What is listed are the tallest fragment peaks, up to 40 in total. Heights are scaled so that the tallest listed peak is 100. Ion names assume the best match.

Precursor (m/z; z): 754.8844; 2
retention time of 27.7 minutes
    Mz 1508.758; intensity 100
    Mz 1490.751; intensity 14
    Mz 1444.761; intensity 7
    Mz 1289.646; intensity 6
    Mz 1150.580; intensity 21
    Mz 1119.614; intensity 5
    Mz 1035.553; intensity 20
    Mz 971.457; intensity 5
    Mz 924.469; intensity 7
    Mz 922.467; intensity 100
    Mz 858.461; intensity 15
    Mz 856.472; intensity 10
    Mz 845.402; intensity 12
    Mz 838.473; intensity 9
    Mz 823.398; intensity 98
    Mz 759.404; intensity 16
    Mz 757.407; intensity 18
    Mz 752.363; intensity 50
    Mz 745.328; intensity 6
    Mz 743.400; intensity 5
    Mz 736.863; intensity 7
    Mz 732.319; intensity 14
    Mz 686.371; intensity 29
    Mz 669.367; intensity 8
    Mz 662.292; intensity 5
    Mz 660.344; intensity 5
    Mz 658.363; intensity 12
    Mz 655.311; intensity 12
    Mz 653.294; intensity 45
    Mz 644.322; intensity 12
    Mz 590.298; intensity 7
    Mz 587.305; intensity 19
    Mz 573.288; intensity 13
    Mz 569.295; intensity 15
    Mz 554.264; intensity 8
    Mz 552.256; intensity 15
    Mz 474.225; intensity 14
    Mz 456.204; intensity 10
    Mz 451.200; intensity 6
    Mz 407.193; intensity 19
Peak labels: 451.200 y3 | 653.294 y5 | 752.363 y6 | 823.398 y7 | 922.467 y8 | 1035.553 y9 | 1150.580 y10 | 474.225 b5 | 587.305 b6 | 686.371 b7 | 757.407 b8 | 856.472 b9 | 759.404 y7-CH4SO | 456.204 b5-H2O | 569.295 b6-H2O | 838.473 b9-H2O | 1508.758 prec
Proposed sequence: LSSADIVAVTTEM(ox)R [99%]
Theoretical neutral mass: 1507.7552 Da
Matched intensity: 72%
Cleavages seen: 7 of 13
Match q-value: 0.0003
Neutral mass: 1507.754 Da
Residues whose order the peaks leave open: L1-A4, E12-R14

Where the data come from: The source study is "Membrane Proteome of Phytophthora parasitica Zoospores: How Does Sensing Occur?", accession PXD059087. Taxon: Phytophthora nicotianae. Conditions of this sample: material: zoospore cell body membrane fraction; time: zoospore stage; medium: V8 liquid medium, then 2% water agar for 7 days, zoospores released in water; extract: membrane-enriched (Mem-PER), SDS-PAGE gel band in-gel tryptic digest. enzyme=trypsin. The spectra were recorded on timsTOF Pro.